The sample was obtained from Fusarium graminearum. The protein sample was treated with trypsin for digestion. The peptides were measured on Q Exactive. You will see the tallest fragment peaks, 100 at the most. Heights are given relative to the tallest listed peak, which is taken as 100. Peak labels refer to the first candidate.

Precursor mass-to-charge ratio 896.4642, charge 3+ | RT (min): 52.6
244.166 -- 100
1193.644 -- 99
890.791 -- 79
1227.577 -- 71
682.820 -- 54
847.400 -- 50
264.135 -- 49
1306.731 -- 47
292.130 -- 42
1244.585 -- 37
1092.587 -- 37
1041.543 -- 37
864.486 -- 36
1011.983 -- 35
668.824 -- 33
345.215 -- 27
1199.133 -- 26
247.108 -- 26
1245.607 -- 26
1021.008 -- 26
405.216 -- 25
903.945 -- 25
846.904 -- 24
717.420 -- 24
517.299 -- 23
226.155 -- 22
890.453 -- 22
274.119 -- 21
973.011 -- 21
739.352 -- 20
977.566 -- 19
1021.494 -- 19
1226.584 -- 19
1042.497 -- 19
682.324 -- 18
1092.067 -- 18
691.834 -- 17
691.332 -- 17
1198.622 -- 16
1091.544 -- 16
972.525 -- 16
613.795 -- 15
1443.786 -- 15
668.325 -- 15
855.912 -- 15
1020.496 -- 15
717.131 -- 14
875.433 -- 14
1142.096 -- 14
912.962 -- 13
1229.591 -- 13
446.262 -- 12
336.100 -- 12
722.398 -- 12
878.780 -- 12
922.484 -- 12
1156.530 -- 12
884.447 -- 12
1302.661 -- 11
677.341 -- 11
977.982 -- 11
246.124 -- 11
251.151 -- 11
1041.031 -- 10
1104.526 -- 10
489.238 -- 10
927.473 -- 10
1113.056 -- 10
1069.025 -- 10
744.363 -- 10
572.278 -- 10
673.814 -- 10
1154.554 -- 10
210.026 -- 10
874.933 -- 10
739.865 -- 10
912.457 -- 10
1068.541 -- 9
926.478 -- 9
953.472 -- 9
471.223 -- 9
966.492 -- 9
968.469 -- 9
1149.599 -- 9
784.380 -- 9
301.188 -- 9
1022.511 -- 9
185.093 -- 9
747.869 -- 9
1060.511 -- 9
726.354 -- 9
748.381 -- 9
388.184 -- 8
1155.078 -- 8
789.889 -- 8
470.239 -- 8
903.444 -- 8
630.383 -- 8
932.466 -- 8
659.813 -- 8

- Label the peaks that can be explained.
  244.166 [y2]; 1193.644 [y11]; 890.791 [p-17^3]; 1227.577 [b11-17]; 682.820 [b12-17^2]; 847.400 [b15-17^2]; 264.135 [a2]; 1306.731 [y12]; 292.130 [b2]; 1244.585 [b11]; 1092.587 [y10]; 864.486 [y8]; 345.215 [y3]; 1199.133 [y22^2+i]; 405.216 [b3]; 903.945 [b16-17^2]; 846.904 [b15-18^2]; 717.420 [y7]; 517.299 [y5]; 226.155 [y2-18]; 890.453 [p-18^3]; 274.119 [b2-18]; 739.352 [b13-17^2]; 977.566 [y9]; 1226.584 [b11-18]; 1042.497 [b9-17]; 682.324 [b12-18^2]; 691.834 [b12^2+i]; 691.332 [b12^2]; 1198.622 [y22^2]; 1091.544 [y20^2]; 972.525 [y18^2]; 613.795 [b11-18^2]; 1443.786 [y13]; 855.912 [b15^2]; 1020.496 [b18-18^2]; 1142.096 [y21^2]; 912.962 [y17-18^2]; 446.262 [y4]; 722.398 [y13^2]; 1156.530 [b10-17]; 251.151 [int HI]; 1041.031 [y19^2]; 489.238 [b4-17]; 927.473 [b8-17]; 1113.056 [b20-17^2]; 744.363 [b6]; 912.457 [b16^2]; 926.478 [b8-18]; 747.869 [b13^2]; 726.354 [b6-18]; 388.184 [b3-17]; 789.889 [b14-17^2]; 903.444 [b16-18^2]; 630.383 [y6]

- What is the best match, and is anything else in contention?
  QYLTTHTVDNAHITDIFSIATTPK [99%]

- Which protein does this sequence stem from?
  EML-like second beta-propeller domain-containing protein (FUG_LOCUS355995, A0A4U9FHQ4, Gibberella zeae), residues 4 to 27.

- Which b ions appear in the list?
  b2, b3, b6, b11, b12, b13, b15 and b16.

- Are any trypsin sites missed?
  Zero missed sites.